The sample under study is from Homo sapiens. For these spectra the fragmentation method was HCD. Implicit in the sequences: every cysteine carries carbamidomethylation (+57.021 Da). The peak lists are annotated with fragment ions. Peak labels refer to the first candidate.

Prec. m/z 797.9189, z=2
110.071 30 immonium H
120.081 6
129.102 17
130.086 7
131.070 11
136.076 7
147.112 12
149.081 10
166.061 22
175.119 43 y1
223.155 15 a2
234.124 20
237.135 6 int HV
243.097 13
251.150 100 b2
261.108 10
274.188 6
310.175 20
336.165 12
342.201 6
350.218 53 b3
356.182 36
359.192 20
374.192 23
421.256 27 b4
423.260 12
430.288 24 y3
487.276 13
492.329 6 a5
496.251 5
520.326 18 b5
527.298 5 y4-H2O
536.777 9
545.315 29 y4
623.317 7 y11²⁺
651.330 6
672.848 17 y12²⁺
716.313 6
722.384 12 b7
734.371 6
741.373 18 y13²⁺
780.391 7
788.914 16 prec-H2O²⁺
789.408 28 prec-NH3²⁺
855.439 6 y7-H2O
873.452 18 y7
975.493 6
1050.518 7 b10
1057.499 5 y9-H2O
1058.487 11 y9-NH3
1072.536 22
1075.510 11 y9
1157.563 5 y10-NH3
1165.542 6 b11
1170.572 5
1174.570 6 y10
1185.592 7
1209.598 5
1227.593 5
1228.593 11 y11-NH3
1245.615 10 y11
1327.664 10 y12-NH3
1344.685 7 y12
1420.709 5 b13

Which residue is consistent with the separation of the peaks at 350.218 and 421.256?
The match is alanine (A): gap 71.038, residue mass 71.037.

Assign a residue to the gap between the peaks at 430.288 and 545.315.
It works out to 115.027, which fits aspartate (D) (residue mass 115.027).

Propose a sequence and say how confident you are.
LHVAVSDVNDDVRR (99%)

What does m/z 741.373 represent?
You are looking at y13²⁺ at m/z 741.373, which corresponds to the last 13 residues (HVAVSDVNDDVRR), charge 2+.